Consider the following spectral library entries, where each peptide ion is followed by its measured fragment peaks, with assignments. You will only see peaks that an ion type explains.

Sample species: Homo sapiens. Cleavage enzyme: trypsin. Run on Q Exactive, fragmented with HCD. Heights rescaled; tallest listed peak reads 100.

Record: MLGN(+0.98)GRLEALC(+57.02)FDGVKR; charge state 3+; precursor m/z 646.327
[
217.137,100 a2;
245.133,11 b2;
286.189,3 y2-NH3;
303.214,3 y2;
442.280,5 y4-NH3;
459.305,67 y4;
574.333,16 y5;
721.401,23 y6;
760.906,79 y13²⁺;
818.417,14 y14²⁺;
837.932,5 y15-H2O²⁺;
838.421,16 y15-NH3²⁺;
846.931,80 y15²⁺;
872.435,8 b8;
881.433,24 y7;
903.475,20 y16²⁺;
926.444,19 b9-NH3;
994.511,10 y8;
1065.554,13 y9;
1194.599,5 y10
]
ID confidence: 0.99